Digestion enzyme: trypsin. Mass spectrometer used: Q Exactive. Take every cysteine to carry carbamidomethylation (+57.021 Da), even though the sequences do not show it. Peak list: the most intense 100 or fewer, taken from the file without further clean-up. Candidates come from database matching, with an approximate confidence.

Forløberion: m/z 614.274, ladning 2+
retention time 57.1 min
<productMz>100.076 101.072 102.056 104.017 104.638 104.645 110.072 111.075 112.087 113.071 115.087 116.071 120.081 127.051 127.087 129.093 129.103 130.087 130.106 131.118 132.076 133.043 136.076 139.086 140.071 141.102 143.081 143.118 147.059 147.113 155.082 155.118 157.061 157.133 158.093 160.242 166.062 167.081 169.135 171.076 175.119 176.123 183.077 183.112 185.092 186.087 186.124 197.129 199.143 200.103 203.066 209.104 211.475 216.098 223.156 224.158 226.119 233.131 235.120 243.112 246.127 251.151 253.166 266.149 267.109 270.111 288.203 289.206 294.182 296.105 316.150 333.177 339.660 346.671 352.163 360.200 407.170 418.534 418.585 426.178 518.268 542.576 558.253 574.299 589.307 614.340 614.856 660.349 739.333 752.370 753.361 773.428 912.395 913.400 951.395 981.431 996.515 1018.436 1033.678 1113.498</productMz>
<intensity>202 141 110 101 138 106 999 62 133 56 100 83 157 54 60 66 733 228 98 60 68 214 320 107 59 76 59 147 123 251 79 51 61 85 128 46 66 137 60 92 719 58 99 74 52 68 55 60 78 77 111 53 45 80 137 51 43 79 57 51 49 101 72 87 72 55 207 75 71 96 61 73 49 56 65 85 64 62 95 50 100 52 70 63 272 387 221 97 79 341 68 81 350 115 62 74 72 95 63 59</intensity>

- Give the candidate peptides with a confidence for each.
  SDICYATQNR
How sure: 99%

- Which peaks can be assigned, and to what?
  175.119 is y1; 518.268 is y4; 589.307 is y5; 752.370 is y6; 912.395 is y7; 203.066 is b2; 316.150 is b3; 158.093 is y1-NH3; 101.072 is Imm-Q; 112.087 is Imm-R-NH3; 133.043 is Imm-C(cam); 136.076 is Imm-Y; 176.123 is y1 iso1; 913.400 is y7 iso1